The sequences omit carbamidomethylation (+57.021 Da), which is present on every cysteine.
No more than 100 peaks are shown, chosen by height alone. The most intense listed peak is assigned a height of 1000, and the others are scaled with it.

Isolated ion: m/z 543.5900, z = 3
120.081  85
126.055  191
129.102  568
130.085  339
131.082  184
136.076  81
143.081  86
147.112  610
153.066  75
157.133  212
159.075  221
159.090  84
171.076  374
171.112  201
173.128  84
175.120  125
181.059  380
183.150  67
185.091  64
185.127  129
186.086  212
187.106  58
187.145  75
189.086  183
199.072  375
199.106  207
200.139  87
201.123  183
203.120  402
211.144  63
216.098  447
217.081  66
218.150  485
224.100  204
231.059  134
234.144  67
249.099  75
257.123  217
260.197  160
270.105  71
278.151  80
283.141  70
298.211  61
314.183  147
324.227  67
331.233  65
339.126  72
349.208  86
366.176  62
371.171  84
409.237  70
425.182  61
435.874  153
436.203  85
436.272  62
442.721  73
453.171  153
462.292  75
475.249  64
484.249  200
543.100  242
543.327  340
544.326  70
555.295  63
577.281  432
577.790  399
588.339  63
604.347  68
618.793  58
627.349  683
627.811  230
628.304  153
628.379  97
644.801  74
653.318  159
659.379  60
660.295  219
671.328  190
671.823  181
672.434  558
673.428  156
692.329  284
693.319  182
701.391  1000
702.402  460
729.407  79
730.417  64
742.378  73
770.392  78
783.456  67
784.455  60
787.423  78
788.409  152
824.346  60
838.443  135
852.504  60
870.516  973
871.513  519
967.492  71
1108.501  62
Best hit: ESASTGEEHPSWIAK
Est. probability: 99%
Modifications: none
Error: +0.2 ppm
Matched intensity: 31%
Bonds covered: 11 of 14
From protein: Bud site selection protein 22 (BUD22, Q04347)
Measured neutral mass: 1627.748 Da
Interpreted peaks:
* 129.102 = y1-H2O
* 130.085 = y1-NH3
* 147.112 = y1
* 159.090 = imm W
* 189.086 = a2
* 199.072 = b2-H2O
* 200.139 = y2-H2O
* 201.123 = y2-NH3
* 217.081 = b2
* 218.150 = y2
* 270.105 = b3-H2O
* 331.233 = y3
* 371.171 = internal-PSW
* 453.171 = internal-GEEH
* 475.249 = y8-H2O 2+
* 484.249 = y8 2+
* 555.295 = internal-PSWIA
* 577.281 = y10 2+
* 604.347 = y5
* 618.793 = y11-H2O 2+
* 627.811 = y11 2+
* 671.328 = y12 2+
* 701.391 = y6
* 838.443 = y7
* 967.492 = y8

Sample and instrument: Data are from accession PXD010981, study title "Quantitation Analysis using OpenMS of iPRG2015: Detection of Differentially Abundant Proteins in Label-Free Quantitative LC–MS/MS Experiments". The sample material stems from Saccharomyces cerevisiae. The sample: strain: S288c (ATCC 204508); material: tryptic digest of whole cells with spiked-in protein digests; spike-in mixture: sample 1. Digest: trypsin. MS2 spectra: HCD, acquired on Q Exactive.